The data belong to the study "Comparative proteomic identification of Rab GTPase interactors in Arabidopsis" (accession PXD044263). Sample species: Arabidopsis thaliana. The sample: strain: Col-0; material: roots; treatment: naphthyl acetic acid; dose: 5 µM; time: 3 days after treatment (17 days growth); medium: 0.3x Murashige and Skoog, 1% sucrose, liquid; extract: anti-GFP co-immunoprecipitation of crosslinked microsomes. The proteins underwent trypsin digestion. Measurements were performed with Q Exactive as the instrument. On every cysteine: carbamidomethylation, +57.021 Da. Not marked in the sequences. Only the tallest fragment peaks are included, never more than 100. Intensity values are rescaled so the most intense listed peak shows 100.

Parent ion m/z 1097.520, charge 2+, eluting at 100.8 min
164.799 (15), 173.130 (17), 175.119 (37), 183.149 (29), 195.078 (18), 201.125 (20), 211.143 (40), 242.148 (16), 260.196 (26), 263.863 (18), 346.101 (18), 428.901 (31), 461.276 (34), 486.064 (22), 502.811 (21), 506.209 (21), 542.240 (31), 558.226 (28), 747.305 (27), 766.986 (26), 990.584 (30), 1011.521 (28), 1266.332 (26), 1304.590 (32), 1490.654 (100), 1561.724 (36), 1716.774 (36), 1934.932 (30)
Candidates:
- [Gln->pyro-Glu]-QSMLDEIEREFEAATNSLK, low
Measured neutral mass: 2193.025 Da
Labelled peaks: 260.20 -> y2, 461.28 -> y4, 558.23 -> b5, 1490.65 -> b12, 1716.77 -> b15-NH3